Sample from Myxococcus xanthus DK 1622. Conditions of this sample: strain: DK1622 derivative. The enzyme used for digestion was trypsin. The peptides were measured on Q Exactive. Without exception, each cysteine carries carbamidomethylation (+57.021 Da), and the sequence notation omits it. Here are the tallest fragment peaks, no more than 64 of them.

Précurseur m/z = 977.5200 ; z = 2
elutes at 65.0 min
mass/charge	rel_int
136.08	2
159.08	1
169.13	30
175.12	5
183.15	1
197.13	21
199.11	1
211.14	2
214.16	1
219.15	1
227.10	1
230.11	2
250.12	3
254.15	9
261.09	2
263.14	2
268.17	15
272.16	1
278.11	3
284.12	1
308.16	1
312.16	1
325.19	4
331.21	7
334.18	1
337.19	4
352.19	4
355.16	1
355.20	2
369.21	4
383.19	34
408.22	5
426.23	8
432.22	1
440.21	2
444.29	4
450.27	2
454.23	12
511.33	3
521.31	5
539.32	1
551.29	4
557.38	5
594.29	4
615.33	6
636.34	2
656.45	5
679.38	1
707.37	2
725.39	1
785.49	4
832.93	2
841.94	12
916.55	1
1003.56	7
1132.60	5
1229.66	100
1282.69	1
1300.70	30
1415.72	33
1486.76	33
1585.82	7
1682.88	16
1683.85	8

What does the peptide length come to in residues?
19 residues in total.

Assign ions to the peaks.
- b2, 159.08
- int(PV-CO), 169.13
- y1, 175.12
- int(LP-CO), 183.15
- int(PV), 197.13
- int(PE-CO), 199.11
- int(LP), 211.14
- int(PE), 227.10
- b3-H2O, 254.15
- int(PVA), 268.17
- b3, 272.16
- int(DAP), 284.12
- y3, 331.21
- int(ADAP), 355.16
- b4, 369.21
- int(PVAD), 383.19
- y4, 444.29
- b5-H2O, 450.27
- int(PVADA), 454.23
- a6, 511.33
- b6-H2O, 521.31
- b6, 539.32
- y5, 557.38
- y11++, 615.33
- b7-H2O, 636.34
- y6, 656.45
- b8-H2O, 707.37
- b8, 725.39
- y7, 785.49
- y16-H2O++, 832.93
- y16++, 841.94
- y9, 1003.56
- y10, 1132.60
- y11, 1229.66
- y12-H2O, 1282.69
- y12, 1300.70
- y13, 1415.72
- y14, 1486.76
- y15, 1585.82
- y16, 1682.88

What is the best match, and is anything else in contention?
GTLPVADAPESMEVLLGVR 99%

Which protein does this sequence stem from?
OmpA domain protein (MXAN_5042, Q1D2C6), residues 272 to 290.